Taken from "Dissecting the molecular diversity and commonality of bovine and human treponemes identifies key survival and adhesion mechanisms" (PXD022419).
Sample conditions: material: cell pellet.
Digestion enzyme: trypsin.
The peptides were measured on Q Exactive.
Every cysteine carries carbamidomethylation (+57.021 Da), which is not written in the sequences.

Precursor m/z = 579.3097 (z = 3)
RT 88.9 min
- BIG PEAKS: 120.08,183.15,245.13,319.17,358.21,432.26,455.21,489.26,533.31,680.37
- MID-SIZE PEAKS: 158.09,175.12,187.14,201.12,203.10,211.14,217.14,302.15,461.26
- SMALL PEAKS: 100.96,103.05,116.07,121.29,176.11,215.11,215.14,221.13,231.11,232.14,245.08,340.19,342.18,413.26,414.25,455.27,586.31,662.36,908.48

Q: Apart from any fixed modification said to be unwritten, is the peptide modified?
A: No modifications to list.

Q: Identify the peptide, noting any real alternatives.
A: PFLMPIEDIFTISGR (very strong, 99%)

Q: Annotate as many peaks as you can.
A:
120.08  imm(F)
158.09  y1-NH3
175.12  y1
183.15  int(PI-CO)
187.14  int(TI-CO)
201.12  int(IS)
211.14  int(PI)
215.11  y2-NH3
215.14  int(TI)
217.14  a2
232.14  y2
245.08  int(ED)
245.13  b2
302.15  y3-NH3
319.17  y3
340.19  int(PIE)
342.18  int(LMP)
358.21  b3
414.25  y4-H2O
432.26  y4
455.21  int(PIED)
455.27  int(LMPI)
461.26  a4
489.26  b4
533.31  y5
586.31  b5
662.36  y6-H2O
680.37  y6
908.48  y8

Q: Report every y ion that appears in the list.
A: y1, y2, y3, y4, y5, y6 and y8.

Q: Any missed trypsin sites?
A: No missed sites.

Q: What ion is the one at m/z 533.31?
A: m/z 533.31 is identified as y5, representing the last 5 residues (TISGR), charge 1+.

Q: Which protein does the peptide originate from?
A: Elongation factor Tu (tufA, A0A0B7GXP9, Treponema phagedenis), residues 211 to 225 (not unique: other genes encoding it, 3).